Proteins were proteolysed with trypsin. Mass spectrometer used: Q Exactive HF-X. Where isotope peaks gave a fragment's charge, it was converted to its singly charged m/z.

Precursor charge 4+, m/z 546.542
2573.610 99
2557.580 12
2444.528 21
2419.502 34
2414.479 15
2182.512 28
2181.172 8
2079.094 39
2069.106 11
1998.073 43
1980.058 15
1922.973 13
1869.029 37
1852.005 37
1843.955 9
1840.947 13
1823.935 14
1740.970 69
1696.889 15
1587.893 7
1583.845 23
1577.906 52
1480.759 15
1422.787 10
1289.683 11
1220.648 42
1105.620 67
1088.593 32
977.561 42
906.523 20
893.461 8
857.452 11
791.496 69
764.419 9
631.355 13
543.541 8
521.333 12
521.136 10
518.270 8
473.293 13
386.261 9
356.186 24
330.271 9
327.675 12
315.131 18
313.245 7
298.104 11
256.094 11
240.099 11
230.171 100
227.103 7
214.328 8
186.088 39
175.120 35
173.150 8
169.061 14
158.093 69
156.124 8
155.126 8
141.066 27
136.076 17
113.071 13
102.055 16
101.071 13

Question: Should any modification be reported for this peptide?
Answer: Yep: a TMT 6/10/11-plex tag on K6 and a TMT 6/10/11-plex tag on K11.

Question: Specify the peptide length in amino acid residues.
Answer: 15 residues in total.

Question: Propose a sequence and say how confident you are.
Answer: NAEQYK[TMT6plex]DQADK[TMT6plex]ASTR
P(correct): 0.99
Alternatives: none

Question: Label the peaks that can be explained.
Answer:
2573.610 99 ?
2557.580 12 ?
2444.528 21 ?
2419.502 34 ?
2414.479 15 ?
2182.512 28 ?
2181.172 8 ?
2079.094 39 ?
2069.106 11 y14
1998.073 43 y13
1980.058 15 y13-H2O
1922.973 13 ?
1869.029 37 y12
1852.005 37 y12-NH3
1843.955 9 ?
1840.947 13 ?
1823.935 14 ?
1740.970 69 y11
1696.889 15 ?
1587.893 7 ?
1583.845 23 ?
1577.906 52 y10
1480.759 15 ?
1422.787 10 ?
1289.683 11 ?
1220.648 42 y9
1105.620 67 y8
1088.593 32 y8-NH3
977.561 42 y7
906.523 20 y6
893.461 8 ?
857.452 11 ?
791.496 69 y5
764.419 9 internal QYK[TMT6plex]D
631.355 13 ?
543.541 8 ?
521.333 12 internal YK[TMT6plex]
521.136 10 ?
518.270 8 ?
473.293 13 internal K[TMT6plex]D
386.261 9 ?
356.186 24 ?
330.271 9 ?
327.675 12 ?
315.131 18 b3
313.245 7 ?
298.104 11 b3-NH3
256.094 11 ?
240.099 11 ?
230.171 100 cleaved tag
227.103 7 ?
214.328 8 ?
186.088 39 b2
175.120 35 y1
173.150 8 ?
169.061 14 b2-NH3
158.093 69 a2
156.124 8 ?
155.126 8 ?
141.066 27 ?
136.076 17 Imm-Y
113.071 13 ?
102.055 16 Imm-E
101.071 13 Imm-Q